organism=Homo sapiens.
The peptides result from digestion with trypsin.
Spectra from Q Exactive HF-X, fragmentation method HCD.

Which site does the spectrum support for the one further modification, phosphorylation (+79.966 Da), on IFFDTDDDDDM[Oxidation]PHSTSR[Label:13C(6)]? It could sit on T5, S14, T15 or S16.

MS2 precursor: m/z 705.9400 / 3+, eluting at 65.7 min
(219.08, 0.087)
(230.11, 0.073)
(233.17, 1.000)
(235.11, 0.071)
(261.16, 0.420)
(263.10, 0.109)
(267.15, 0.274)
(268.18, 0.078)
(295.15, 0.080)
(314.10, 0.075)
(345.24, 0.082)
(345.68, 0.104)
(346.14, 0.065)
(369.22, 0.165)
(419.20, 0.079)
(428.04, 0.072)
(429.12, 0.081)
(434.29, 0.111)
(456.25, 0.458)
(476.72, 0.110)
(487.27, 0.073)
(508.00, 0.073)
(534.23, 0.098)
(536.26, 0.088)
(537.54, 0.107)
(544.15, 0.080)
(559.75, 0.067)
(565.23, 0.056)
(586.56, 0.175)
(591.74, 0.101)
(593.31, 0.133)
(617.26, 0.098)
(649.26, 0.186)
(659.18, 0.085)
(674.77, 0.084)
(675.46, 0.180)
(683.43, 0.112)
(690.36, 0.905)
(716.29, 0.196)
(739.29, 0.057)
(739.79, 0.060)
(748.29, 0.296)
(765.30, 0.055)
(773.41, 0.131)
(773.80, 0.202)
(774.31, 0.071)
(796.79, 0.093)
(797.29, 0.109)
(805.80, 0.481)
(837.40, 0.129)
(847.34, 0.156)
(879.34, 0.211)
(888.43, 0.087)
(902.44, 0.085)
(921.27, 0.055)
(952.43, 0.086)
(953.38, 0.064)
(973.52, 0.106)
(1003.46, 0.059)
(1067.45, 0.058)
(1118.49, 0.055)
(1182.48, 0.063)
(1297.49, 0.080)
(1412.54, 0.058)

Putting the modification on T5 matches y4 at 456.25, y11^2+ at 649.26 and y6 at 690.36; putting it on S14 does not. Supporting ion data: y4 at 456.25, y11^2+ at 649.26 and y6 at 690.36. Fit: T5, not T15. Checked against y4 at 456.25, y11^2+ at 649.26 and y6 at 690.36: T5 fits, no fit for S16. The site is T5, and the peptide is written IFFDT[Phospho]DDDDDM[Oxidation]PHSTSR[Label:13C(6)].

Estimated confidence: 0.99
Assigned peaks: {"233.17": "a2", "690.36": "y6", "805.80": "y14-H3PO4^2+", "456.25": "y4", "261.16": "b2", "748.29": "y13-H3PO4^2+", "267.15": "internal-FF-CO", "879.34": "y15-H3PO4^2+", "649.26": "y11^2+", "369.22": "y3", "593.31": "y5", "773.41": "y7-CH4SO", "837.40": "y7", "476.72": "y8^2+", "263.10": "internal-FD", "345.68": "y6^2+", "591.74": "y10^2+", "534.23": "y9^2+", "617.26": "y11-CH4SO^2+", "888.43": "y8-CH4SO", "952.43": "y8", "295.15": "internal-FF", "419.20": "y7^2+", "235.11": "internal-FD-CO", "559.75": "y10-CH4SO^2+", "1182.48": "y10", "1003.46": "y9-CH4SO", "1412.54": "y12", "1067.45": "y9", "1118.49": "y10-CH4SO"}